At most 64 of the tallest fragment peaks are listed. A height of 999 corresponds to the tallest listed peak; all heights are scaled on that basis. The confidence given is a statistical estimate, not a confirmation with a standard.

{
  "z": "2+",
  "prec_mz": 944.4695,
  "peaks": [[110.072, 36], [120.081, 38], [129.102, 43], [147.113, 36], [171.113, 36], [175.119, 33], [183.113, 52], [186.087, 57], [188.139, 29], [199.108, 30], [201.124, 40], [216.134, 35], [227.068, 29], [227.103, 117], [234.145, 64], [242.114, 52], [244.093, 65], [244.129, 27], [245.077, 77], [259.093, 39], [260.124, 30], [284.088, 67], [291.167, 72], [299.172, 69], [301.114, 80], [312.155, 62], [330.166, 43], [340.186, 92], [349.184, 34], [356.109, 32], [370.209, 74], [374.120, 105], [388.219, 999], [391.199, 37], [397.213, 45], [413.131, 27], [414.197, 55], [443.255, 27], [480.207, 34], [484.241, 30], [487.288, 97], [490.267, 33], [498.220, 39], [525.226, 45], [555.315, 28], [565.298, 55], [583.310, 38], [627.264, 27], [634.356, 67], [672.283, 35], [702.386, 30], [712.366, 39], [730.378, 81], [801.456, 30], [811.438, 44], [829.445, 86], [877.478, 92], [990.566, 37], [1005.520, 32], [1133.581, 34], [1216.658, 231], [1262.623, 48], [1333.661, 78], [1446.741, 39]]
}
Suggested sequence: LGQDEEPEIGSVFVPGSK (prob. 0.99)
Mods: none; Theoretical neutral mass: 1886.9262 Da; Bond coverage: 12 of 17; Measured neutral mass: 1886.924 Da; Residues whose order the peaks leave open: L1-G2, P7-E8, G10-V12
Explained peaks: 120.081 Imm-F, 129.102 y1-H2O, 147.113 y1, 171.113 b2, 186.087 int(GQ), 199.108 int(EP-CO), 216.134 y2-H2O, 227.068 int(DE-H2O), 227.103 int(EP), 234.145 y2, 242.114 int(PGS), 244.093 int(QD), 244.129 int(GSV), 245.077 int(DE), 259.093 int(EE), 291.167 y3, 299.172 b3, 301.114 int(GQD), 340.186 int(PEI), 356.109 int(DEE-H2O), 370.209 y4-H2O, 374.120 int(DEE), 388.219 y4, 391.199 int(GSVF), 414.197 b4, 484.241 int(PEIGS), 487.288 y5, 525.226 b5-H2O, 583.310 int(PEIGSV), 634.356 y6, 672.283 b6, 877.478 y9, 990.566 y10, 1216.658 y12

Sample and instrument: Organisms in this study: Spodoptera frugiperda and Trichoplusia ni. Sample conditions: strain: Sf21; material: cells; extract: tryptic peptides, high pH reversed-phase prefractionated; method: MaxQuant Andromeda peak list, HCD FTMS. Proteolytic enzyme: trypsin. Fragment m/z values are singly charged equivalents where a charge could be assigned, and as recorded otherwise.